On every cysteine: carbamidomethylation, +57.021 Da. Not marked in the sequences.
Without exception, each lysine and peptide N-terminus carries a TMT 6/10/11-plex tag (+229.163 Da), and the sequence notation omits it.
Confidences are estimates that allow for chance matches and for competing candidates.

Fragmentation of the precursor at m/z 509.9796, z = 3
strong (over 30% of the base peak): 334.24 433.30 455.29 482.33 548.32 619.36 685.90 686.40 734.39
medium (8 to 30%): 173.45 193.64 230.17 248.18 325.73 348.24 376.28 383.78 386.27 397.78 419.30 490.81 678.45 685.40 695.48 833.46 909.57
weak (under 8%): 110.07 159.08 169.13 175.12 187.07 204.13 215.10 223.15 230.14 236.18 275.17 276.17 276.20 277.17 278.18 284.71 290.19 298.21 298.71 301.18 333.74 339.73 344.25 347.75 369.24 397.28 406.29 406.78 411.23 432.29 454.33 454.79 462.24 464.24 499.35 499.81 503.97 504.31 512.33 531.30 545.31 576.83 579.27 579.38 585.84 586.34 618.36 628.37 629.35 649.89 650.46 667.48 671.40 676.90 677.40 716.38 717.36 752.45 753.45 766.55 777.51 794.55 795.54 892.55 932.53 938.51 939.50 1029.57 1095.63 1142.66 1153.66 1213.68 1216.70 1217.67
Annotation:
159.08,internal DA-CO
187.07,internal DA
193.64,b1++
215.10,internal VD
230.17,tag ion
290.19,b3-NH3++
298.71,b3++
301.18,y4-H2O++
339.73,b4-NH3++
348.24,b4++
376.28,y1+
386.27,b1+
397.78,b5++
411.23,internal PVVD
433.30,y2+
455.29,b6++
482.33,b2-NH3+
490.81,b7++
499.35,b2+
503.97,precursor-H2O+++
531.30,y3-NH3+
548.32,y3+
576.83,b9++
579.38,b3-NH3+
619.36,y4+
667.48,a4+
678.45,b4-NH3+
695.48,b4+
717.36,y5-NH3+
734.39,y5+
766.55,a5+
777.51,b5-NH3+
794.55,b5+
833.46,y6+
892.55,b6-NH3+
909.57,b6+
932.53,y7+
1029.57,y8+
1095.63,b8+
1142.66,y9+
Best hit: RLPVVDADGK
Estimated confidence: very high
Modifications: only the fixed ones | Formula: C62[13C]8H120N16[15N]2O19 | Backbone bonds with an ion: 9 of 9 | Measured neutral mass: 1526.917 Da | Order taken from the database: none

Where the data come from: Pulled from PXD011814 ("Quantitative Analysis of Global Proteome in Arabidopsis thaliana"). The sample is from Arabidopsis thaliana. The sample: material: seedling. Digestion was done with trypsin. The measurements used Q Exactive as the mass spectrometer and HCD for fragmentation.